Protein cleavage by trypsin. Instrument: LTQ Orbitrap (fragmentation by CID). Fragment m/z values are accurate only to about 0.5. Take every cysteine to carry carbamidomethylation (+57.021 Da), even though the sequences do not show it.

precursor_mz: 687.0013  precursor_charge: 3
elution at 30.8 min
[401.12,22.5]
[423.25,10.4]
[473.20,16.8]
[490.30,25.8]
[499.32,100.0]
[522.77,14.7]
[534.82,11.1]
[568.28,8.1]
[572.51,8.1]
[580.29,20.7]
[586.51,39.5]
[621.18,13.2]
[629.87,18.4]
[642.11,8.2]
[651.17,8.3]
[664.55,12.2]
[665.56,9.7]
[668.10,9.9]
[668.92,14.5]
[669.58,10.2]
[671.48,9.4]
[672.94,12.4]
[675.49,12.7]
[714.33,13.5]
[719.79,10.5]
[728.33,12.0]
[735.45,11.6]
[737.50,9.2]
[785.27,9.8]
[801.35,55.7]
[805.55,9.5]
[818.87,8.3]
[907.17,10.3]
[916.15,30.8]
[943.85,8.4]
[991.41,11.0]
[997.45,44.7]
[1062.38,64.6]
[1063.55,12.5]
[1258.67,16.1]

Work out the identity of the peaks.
{"423.25": "y_3", "714.33": "y_5", "801.35": "y_6", "997.45": "y_8", "499.32": "y_8^2+", "534.82": "y_9^2+", "671.48": "y_12^2+", "735.45": "y_13^2+", "785.27": "y_14^2+", "916.15": "y_16^2+", "991.41": "b_9", "1062.38": "b_10", "580.29": "b_11^2+", "1258.67": "b_12", "629.87": "b_12^2+", "737.50": "b_14^2+", "818.87": "b_15^2+", "568.28": "y_4-H2O", "473.20": "b_4-H2O", "522.77": "b_10-H2O^2+", "664.55": "b_13-H2O^2+", "728.33": "b_14-H2O^2+", "1063.55": "b_10 M+1"}

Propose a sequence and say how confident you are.
DIDFVKDASAPVSQYM[+15.9949]TR - 0.99